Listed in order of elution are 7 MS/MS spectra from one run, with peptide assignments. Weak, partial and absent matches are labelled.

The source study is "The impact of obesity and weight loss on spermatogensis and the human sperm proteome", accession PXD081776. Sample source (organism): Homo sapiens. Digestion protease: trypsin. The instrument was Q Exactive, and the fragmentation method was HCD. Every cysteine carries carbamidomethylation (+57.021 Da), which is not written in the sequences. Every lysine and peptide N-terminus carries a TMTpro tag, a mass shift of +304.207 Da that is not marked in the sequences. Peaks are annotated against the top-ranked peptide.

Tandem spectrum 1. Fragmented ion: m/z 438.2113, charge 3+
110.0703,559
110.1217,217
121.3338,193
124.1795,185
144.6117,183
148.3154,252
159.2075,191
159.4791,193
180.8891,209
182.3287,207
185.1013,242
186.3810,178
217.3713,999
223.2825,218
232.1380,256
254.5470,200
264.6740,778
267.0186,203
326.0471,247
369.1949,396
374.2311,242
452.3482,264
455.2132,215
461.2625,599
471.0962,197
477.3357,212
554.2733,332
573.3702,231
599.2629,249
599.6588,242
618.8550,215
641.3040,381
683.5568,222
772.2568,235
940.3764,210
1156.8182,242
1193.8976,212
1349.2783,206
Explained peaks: H immonium = 110.0703, y3^2+ = 185.1013, y2 = 232.1380, y3 = 369.1949, b2-98 = 461.2625, y5 = 554.2733, y6 = 641.3040
First choice: S[Phospho]SLSGQHGR 0.75; or SS[Phospho]LSGQHGR 0.25
Protein match: Golgi-associated RAB2 interactor protein 4 (GARIN4, Q8IYT1)

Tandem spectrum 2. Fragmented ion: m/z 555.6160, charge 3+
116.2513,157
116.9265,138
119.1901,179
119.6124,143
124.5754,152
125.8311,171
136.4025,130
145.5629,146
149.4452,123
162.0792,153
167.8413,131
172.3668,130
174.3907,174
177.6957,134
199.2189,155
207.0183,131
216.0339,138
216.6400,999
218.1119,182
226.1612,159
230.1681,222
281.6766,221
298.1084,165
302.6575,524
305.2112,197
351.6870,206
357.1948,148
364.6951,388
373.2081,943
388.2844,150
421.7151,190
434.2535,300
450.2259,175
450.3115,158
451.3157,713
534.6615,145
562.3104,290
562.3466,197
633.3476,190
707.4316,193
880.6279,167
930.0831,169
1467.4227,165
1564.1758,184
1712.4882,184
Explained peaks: y1^2+ = 226.1612, y2-17^2+ = 281.6766, intact tag = 305.2112, b1 = 434.2535, y1 = 451.3157, b2 = 562.3104, y2-17 = 562.3466, b3 = 633.3476, y4 = 707.4316
First choice: EQAS[Phospho]ASGAQK 0.90; or EQASAS[Phospho]GAQK 0.10
Elemental formula: C54[13C]14H116N15[15N]4O26P
Matched intensity: 24%
Bonds covered: 5 of 9
Protein match: Semenogelin-2 (SEMG2, Q02383)

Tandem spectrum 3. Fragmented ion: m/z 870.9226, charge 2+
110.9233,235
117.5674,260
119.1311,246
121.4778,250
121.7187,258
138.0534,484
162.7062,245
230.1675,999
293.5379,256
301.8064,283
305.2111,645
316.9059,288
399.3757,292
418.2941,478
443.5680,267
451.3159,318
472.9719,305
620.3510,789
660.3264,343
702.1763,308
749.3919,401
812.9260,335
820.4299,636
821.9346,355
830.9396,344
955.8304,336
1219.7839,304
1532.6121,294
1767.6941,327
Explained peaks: intact tag = 305.2111, b1 = 418.2941, y1 = 451.3159, b3 = 620.3510, b4 = 749.3919, b5 = 820.4299, prec-98^2+ = 821.9346
First choice: LSDEASSES[Phospho]K 0.55; or LSDEASS[Phospho]ESK 0.35; or LSDEAS[Phospho]SESK 0.10
Protein match: Androglobin (ADGB, Q8N7X0)

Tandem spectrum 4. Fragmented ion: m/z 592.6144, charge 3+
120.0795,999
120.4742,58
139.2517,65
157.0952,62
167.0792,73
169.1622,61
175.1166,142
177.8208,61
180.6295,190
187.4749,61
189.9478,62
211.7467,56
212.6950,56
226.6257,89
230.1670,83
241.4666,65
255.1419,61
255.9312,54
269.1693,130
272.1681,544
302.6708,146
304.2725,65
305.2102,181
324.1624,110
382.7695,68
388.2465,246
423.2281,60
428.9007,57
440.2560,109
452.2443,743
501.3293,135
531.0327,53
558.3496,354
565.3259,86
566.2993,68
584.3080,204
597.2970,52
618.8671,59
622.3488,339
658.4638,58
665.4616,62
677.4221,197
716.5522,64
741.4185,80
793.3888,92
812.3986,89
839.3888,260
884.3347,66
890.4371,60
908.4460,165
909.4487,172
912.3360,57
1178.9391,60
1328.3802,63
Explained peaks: y1 = 175.1166, b1 = 452.2443, y8 = 890.4371
First choice: M[Oxidation]GPVT[Phospho]SAHVGTYR 0.50; or M[Oxidation]GPVTSAHVGTY[Phospho]R 0.20; or M[Oxidation]GPVTS[Phospho]AHVGTYR 0.15
Protein match: Leukocyte immunoglobulin-like receptor subfamily A member 2 (LILRA2, Q8N149)

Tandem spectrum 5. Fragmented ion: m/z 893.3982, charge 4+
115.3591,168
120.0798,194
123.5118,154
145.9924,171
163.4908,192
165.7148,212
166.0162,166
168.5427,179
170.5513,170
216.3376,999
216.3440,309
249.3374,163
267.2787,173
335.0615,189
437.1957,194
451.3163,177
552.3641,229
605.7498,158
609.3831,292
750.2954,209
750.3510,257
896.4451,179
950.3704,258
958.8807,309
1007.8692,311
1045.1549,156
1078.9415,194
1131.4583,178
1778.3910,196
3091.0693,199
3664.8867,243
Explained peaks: F immonium = 120.0798, y1 = 451.3163, y2 = 552.3641, y3 = 609.3831, b4 = 750.3510, b15-98^2+ = 958.8807, b15^2+ = 1007.8692
First choice: DSQDAS[Phospho]AEQSDHDDEVASLASASGGFGTK 0.35; or DSQDASAEQS[Phospho]DHDDEVASLASASGGFGTK 0.20

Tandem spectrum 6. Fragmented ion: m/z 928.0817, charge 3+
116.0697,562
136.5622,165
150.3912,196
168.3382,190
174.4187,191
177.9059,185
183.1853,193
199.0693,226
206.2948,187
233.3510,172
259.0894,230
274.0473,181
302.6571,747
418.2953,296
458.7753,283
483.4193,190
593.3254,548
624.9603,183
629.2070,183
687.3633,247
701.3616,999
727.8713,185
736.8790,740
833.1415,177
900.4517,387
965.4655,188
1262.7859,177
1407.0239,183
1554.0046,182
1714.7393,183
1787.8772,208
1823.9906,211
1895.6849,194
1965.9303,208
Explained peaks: y1 = 116.0697, int EE = 259.0894, b1 = 418.2953, b5^2+ = 458.7753, b8^2+ = 593.3254, b10^2+ = 701.3616, b11-18^2+ = 727.8713, b11^2+ = 736.8790, b14^2+ = 900.4517
First choice: ILNRDPGDSEAPTEEEES[Phospho]EALP 0.85
Elemental formula: C107[13C]7H182N27[15N]2O49P
Matched intensity: 44%
Bonds covered: 7 of 21

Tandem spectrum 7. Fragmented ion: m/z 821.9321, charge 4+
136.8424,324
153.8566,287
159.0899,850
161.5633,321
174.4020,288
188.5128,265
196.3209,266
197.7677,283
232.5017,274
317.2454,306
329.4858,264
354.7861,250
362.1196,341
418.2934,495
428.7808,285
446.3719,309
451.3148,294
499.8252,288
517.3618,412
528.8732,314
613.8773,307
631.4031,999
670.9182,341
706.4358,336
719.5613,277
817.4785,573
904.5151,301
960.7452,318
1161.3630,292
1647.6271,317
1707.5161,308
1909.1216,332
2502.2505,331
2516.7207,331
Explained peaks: W immonium = 159.0899, b1 = 418.2934, y1 = 451.3148, y3^2+ = 499.8252, b2 = 517.3618, y5^2+ = 613.8773, b3 = 631.4031, b4 = 817.4785, b5 = 904.5151
First choice: LVNWSCTLNSAIS[Phospho]DIEVDKK 0.35; or LVNWSCTLNS[Phospho]AISDIEVDKK 0.30; or LVNWSCT[Phospho]LNSAISDIEVDKK 0.20
Protein match: Valine--tRNA ligase (VARS1, P26640)